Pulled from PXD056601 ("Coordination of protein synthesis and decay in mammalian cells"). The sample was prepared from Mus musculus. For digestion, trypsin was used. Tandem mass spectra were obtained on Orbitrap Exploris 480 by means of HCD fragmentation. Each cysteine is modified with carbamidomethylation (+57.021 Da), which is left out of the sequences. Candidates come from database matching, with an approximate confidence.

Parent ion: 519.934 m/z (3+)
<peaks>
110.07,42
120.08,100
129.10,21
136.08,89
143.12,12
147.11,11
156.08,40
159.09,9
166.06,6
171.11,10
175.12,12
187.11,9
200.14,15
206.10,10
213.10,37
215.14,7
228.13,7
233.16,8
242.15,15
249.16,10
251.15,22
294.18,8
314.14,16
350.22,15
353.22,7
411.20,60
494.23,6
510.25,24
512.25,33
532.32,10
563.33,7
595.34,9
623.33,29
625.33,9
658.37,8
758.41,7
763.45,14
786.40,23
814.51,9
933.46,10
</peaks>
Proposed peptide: IHVCLYFITPTGH
Posterior probability: 99%
Other candidates: none close
Modified residues: only the fixed ones
Calculated monoisotopic mass: 1556.7810 Da
Explained intensity: 74%
Bond coverage: 11 of 12
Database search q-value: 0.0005
Precursor neutral mass: 1556.780 Da
Specificity: one end was not made by the enzyme
Peaks accounted for:
156.08  y1 +H
213.10  y2 +G
314.14  y3 +T
411.20  y4 +P
206.10  y4²⁺
512.25  y5 +T
625.33  y6 +I
251.15  b2 +IH
350.22  b3 +V
510.25  b4 +C
623.33  b5 +L
786.40  b6 +Y
933.46  b7 +F
494.23  y5-H2O
595.34  a5
758.41  a6
215.14  IT internal
110.07  immonium H
120.08  immonium F
136.08  immonium Y